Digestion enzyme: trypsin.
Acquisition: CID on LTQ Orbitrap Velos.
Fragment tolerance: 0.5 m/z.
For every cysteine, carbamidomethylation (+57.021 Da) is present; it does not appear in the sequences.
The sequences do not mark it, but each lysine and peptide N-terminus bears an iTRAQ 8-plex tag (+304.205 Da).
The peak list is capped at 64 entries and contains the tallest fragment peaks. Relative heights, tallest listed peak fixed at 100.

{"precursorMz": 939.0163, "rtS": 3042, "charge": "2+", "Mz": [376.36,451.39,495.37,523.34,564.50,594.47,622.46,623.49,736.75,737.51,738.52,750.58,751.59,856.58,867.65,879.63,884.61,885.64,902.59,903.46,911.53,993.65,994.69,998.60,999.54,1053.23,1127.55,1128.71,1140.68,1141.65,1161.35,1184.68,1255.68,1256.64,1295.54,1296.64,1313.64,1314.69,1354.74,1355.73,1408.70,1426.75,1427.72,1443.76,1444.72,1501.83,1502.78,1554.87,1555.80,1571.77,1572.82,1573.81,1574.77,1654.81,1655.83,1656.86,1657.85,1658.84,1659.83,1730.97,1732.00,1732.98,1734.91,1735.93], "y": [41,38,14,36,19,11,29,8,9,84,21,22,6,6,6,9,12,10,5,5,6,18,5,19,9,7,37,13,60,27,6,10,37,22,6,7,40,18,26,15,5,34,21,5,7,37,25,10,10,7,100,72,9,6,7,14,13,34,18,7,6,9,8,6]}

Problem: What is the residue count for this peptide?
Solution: It contains 11 residues.

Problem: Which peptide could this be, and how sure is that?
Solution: AFVDFNEGEIK
ID confidence: confident

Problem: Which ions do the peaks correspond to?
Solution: 451.39 (y1) | 564.50 (y2) | 750.58 (y4) | 879.63 (y5) | 993.65 (y6) | 1140.68 (y7) | 1255.68 (y8) | 1354.74 (y9) | 1501.83 (y10) | 376.36 (b1) | 523.34 (b2) | 622.46 (b3) | 737.51 (b4) | 884.61 (b5) | 998.60 (b6) | 1127.55 (b7) | 1184.68 (b8) | 1313.64 (b9) | 1426.75 (b10) | 1295.54 (b9-H2O) | 1296.64 (b9-NH3) | 1408.70 (b10-H2O) | 495.37 (a2) | 594.47 (a3) | 856.58 (a5) | 623.49 (b3+i) | 738.52 (b4+i) | 994.69 (y6+i) | 999.54 (b6+i) | 1128.71 (b7+i) | 1141.65 (y7+i) | 1256.64 (y8+i) | 1314.69 (b9+i) | 1355.73 (y9+i) | 1427.72 (b10+i) | 1502.78 (y10+i)

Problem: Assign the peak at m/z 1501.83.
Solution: m/z 1501.83 is labelled y10, which refers to the last 10 residues (FVDFNEGEIK), charge 1+.

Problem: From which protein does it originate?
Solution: Inositol polyphosphate 5-phosphatase OCRL (Ocrl, D3ZGS3, Rattus norvegicus), residues 463 to 473.

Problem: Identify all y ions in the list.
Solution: y1, y2, y4, y5, y6, y7, y8, y9 and y10.